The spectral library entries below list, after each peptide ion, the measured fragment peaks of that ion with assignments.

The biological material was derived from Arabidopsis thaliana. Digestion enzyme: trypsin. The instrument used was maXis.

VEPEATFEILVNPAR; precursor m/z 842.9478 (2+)
226.082 <86>
243.109 <549>
256.144 <75>
284.139 <96>
288.204 <234>
298.137 <74>
328.194 <139>
343.208 <140> = y3
356.192 <242>
413.180 <194>
457.251 <236> = y4
526.262 <106>
556.321 <207> = y5
588.312 <169>
669.400 <266> = y6
719.889 <82> = y13-18^2
721.714 <86>
722.049 <157>
728.892 <999> = y13^2
752.415 <107>
759.407 <111>
782.489 <200> = y7
788.378 <81>
800.456 <145>
819.434 <269>
830.943 <117>
833.416 <82>
861.377 <79>
901.505 <133>
911.532 <93> = y8
1000.522 <109>
1030.502 <114>
1058.606 <84> = y9
1082.066 <260>
1082.565 <504>
1159.651 <87> = y10
1167.620 <134>
1267.668 <105>
1467.756 <135>
1637.861 <111>
Confidence: confident

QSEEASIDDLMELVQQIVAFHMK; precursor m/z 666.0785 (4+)
229.118 <248> = internal ID
278.155 <360> = y2
297.178 <160>
316.146 <192>
341.014 <411>
341.216 <199> = internal LVQ
346.147 <234>
355.066 <200>
374.176 <306> = internal LME
415.211 <193> = y3
429.091 <366>
457.160 <296> = b4-17
469.267 <198>
473.242 <314> = internal MELV
474.176 <177> = b4
528.195 <290> = b5-17
542.284 <402>
544.289 <150>
544.734 <228>
562.280 <179> = y4
596.228 <351>
602.280 <243>
615.237 <276> = b6-17
632.249 <436> = b6
633.323 <363> = y5
689.325 <166>
709.306 <261>
721.892 <402> = y12^2
732.389 <999> = y6
787.412 <201> = y13^2
845.460 <190> = y7
956.501 <250> = y8-17
958.389 <224>
974.539 <221>
976.398 <257>
1067.547 <193>
1083.561 <236>
1102.604 <154>
1200.663 <154> = y10
1288.453 <193>
Confidence: confident